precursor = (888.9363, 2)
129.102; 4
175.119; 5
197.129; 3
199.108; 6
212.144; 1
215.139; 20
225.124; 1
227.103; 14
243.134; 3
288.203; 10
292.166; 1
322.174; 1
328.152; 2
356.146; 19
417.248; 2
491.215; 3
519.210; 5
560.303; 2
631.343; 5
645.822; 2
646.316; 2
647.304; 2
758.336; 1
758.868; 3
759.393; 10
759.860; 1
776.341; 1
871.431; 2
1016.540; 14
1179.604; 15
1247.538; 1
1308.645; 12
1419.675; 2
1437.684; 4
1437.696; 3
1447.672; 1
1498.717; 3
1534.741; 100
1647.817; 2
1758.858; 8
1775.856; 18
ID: EIPEEYKEQAE[Methyl]ELR (0.85)
Monoisotopic mass: 1775.8578 Da; Error: +0.2 ppm; Explained intensity: 83%; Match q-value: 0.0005; Protein: Elongation factor G (fusA, P80868); Residues: 198-211; Species: Bacillus subtilis; Measured neutral mass: 1775.858 Da
Assigned peaks:
129.102; 4 <n/a>
175.119; 5 <y1+>
197.129; 3 <n/a>
199.108; 6 <PE-CO internal>
212.144; 1 <n/a>
215.139; 20 <a2+>
225.124; 1 <b2-H2O+>
227.103; 14 <PE internal>
243.134; 3 <b2+>
288.203; 10 <y2+>
292.166; 1 <YK internal>
322.174; 1 <b3-H2O+>
328.152; 2 <n/a>
356.146; 19 <PEE internal>
417.248; 2 <y3+>
491.215; 3 <n/a>
519.210; 5 <PEEY internal>
560.303; 2 <y4+>
631.343; 5 <y5+>
645.822; 2 <y10-H2O++>
646.316; 2 <y10-NH3++>
647.304; 2 <PEEYK internal>
758.336; 1 <n/a>
758.868; 3 <y12-H2O++>
759.393; 10 <y6+>
759.860; 1 <n/a>
776.341; 1 <n/a>
871.431; 2 <n/a>
1016.540; 14 <y8+>
1179.604; 15 <y9+>
1247.538; 1 <n/a>
1308.645; 12 <y10+>
1419.675; 2 <y11-H2O+>
1437.684; 4 <y11+>
1437.696; 3 <n/a>
1447.672; 1 <n/a>
1498.717; 3 <n/a>
1534.741; 100 <y12+>
1647.817; 2 <y13+>
1758.858; 8 <n/a>
1775.856; 18 <n/a>

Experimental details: Species of origin: Bacillus subtilis subsp. subtilis str. 168. Sample conditions: strain: 168. The sample was digested using trypsin. The instrument was Q Exactive.